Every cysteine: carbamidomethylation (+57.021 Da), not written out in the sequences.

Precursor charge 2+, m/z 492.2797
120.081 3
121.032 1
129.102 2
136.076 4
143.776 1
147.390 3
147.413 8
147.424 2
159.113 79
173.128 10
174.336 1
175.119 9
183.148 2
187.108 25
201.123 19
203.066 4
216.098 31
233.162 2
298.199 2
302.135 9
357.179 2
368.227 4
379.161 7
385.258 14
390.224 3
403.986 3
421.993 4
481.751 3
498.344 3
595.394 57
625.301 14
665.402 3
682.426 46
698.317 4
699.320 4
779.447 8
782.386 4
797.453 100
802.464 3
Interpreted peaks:
  175.119 y1 +R
  385.258 y3 +PL
  498.344 y4 +L
  595.394 y5 +P
  298.199 y5^2
  682.426 y6 +S
  797.453 y7 +D
  187.108 b2 +SV
  302.135 b3 +D
  368.227 y3-NH3
  665.402 y6-NH3
  779.447 y7-H2O
  390.224 y7-H2O^2
  159.113 a2
  203.066 int. DS
Top hit: SVDSPLPLR (confident, 99%)
Theoretical neutral mass: 982.5447 Da; Share of listed intensity explained: 73%; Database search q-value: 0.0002; Source protein: Cytochrome b5 reductase 4 isoform X1 (LOC113492580, A0A7E5VC72); Location: 321-329; Order not fixed by the main ion series: S1-V2, P7-L8

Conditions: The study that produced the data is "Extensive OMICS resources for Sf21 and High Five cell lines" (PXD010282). Species in the dataset: Spodoptera frugiperda and Trichoplusia ni. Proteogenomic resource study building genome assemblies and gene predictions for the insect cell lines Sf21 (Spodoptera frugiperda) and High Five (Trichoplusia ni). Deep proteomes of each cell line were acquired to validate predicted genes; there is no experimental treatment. Conditions of this sample: strain: High Five; material: cells; extract: tryptic peptides, high pH reversed-phase prefractionated; method: MaxQuant Andromeda peak list, HCD FTMS. Digest: trypsin. Multiply charged fragments may be listed at their singly charged m/z, since the data were charge-deconvoluted.